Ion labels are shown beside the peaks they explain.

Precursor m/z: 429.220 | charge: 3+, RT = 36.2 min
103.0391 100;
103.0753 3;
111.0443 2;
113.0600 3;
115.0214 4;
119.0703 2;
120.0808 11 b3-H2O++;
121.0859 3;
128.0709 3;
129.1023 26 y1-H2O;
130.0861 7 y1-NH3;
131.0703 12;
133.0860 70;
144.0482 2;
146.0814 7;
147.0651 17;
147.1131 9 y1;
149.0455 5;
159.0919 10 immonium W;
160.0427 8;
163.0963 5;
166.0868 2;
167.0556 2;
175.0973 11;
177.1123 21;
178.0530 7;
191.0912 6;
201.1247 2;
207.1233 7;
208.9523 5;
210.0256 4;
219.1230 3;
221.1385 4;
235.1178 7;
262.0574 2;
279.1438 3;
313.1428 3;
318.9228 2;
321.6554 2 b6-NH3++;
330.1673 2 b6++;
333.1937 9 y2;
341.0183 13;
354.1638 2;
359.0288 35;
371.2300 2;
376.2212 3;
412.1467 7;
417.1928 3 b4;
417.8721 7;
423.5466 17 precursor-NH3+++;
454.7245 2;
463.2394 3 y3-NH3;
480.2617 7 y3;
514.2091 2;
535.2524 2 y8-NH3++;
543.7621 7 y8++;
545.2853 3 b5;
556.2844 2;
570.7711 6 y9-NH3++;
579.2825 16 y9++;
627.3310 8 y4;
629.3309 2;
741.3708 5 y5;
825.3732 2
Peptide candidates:
1. KAGC[Carbamidomethyl]KNFFWK - fairly high, 90%
PTMs: carbamidomethylation on C4
Chemical formula: C61H88N16O13S
Intensity explained: 27%
Bond coverage: 8 of 9
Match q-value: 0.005
Protein: Somatostatin (SST, P61278)
Residues: 102-111
Protein's organism: Homo sapiens
Neutral mass: 1284.638 Da

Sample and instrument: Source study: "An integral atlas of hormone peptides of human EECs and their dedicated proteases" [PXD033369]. Biological source: Homo sapiens. Human ileum-derived organoids with doxycycline-inducible NEUROG3 were differentiated into enteroendocrine cells to study prohormone processing. CRISPR-Cas9 knockouts of hormone-processing proteases (PCSK1, PCSK2, PCSK1/PCSK2, CPE, CPB1 and others) were compared with parental and wild-type sibling clones by peptidomics of intracellular lysates and stimulated secretomes, in technical triplicates. The sample: genotype: CPE knockout. Digestion: none; peptides measured without protease treatment. What were the spectra measured on? Orbitrap Exploris 480.